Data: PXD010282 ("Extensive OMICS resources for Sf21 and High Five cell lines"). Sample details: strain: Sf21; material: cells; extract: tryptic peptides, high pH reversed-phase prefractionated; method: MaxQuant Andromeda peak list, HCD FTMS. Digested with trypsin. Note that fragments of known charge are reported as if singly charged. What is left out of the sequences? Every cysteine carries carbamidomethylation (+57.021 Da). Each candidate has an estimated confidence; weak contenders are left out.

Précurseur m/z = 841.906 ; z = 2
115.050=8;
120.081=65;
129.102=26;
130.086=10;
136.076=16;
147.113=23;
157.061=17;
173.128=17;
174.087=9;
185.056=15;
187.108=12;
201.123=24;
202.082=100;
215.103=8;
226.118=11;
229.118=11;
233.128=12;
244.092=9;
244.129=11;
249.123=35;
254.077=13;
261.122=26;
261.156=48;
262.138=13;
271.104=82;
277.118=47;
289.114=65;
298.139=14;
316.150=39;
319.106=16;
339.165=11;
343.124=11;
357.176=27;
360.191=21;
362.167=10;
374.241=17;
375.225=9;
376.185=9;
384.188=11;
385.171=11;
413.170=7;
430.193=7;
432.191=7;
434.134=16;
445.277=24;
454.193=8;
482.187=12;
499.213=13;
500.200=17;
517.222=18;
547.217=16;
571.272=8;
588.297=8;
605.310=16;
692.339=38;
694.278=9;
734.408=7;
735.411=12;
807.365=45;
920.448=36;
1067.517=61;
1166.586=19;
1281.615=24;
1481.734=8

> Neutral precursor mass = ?
1681.797 Da, which is the difference m/z − 1.00728 multiplied by 2.

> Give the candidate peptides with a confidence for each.
SNSLDVFLDSCALNK
Conf.: confident

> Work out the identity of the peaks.
147.11 y1 +K, 261.16 y2 +N, 374.24 y3 +L, 445.28 y4 +A, 605.31 y5 +C, 692.34 y6 +S, 807.37 y7 +D, 920.45 y8 +L, 1067.52 y9 +F, 1166.59 y10 +V, 1281.62 y11 +D, 1481.73 y13 +SL, 202.08 b2 +SN, 289.11 b3 +S, 517.22 b5 +LD, 129.10 y1-H2O, 130.09 y1-NH3, 244.13 y2-NH3, 185.06 b2-NH3, 271.10 b3-H2O, 384.19 b4-H2O, 385.17 b4-NH3, 499.21 b5-H2O, 500.20 b5-NH3, 174.09 a2, 261.12 a3, 173.13 int SL-CO, 187.11 int DV-CO, 201.12 int SL, 215.10 int DV, 229.12 int LD, 298.14 int SLD-H2O, 316.15 int SLD, 319.11 int SCA, 376.19 int FLD, 430.19 int NSLD, 432.19 int SCAL, 434.13 int DSCA, 120.08 F immonium

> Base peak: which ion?
m/z 202.082 is labelled b2, which refers to the first 2 residues (SN), charge 1+.

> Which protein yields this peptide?
SFRICE_013382 (SFRICE_013382, A0A2H1VTD8, Spodoptera frugiperda), residues 672 to 686 (other genes whose proteins hold it: 1).

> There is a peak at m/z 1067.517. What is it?
m/z 1067.517 is y9: the last 9 residues (FLDSCALNK), charge 1+.

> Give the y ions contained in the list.
y1, y2, y3, y4, y5, y6, y7, y8, y9, y10, y11 and y13.